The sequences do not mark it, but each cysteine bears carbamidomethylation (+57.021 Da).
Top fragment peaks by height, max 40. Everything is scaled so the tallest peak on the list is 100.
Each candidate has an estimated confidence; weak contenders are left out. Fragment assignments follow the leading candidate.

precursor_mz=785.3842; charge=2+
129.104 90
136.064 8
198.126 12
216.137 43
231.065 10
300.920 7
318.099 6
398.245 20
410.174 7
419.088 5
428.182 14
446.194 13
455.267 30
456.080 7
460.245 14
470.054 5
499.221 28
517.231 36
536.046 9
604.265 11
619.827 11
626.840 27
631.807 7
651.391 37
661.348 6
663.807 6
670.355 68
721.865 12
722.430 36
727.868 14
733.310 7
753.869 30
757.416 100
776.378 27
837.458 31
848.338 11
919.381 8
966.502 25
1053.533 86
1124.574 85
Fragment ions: y4 at 398.25; y5 +G at 455.27; y7 +PV at 651.39; y8 +A at 722.43; y9 +D at 837.46; y10 +E at 966.50; y11 +S at 1053.53; y12 +A at 1124.57; y13(2+) +K at 626.84; y14(2+) +S at 670.36; y15(2+) +D at 727.87; b2 +DD at 231.07; b3 +S at 318.10; b4 +K at 446.19; b5 +A at 517.23; b6 +S at 604.27; b7 +E at 733.31; b8 +D at 848.34; b9 +A at 919.38; b14(2+) at 663.81; y1-H2O at 129.10; y14-H2O(2+) at 661.35; b4-H2O at 428.18; b5-H2O at 499.22; precursor-H2O(2+) at 776.38; SK-H2O internal at 198.13; SK internal at 216.14
Candidates:
#1 DDSKASEDAPVGPGPK 0.99
Modified residues: none | Elemental formula: C65H104N18O27 | Mass error: +14.0 ppm | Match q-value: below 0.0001 | Observed mass: 1568.754 Da

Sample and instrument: Recorded for this sample: material: bacterial cells; medium: meat simulation medium; time: exponential growth phase. The peptides result from digestion with trypsin. Acquired on Q Exactive HF-X with HCD.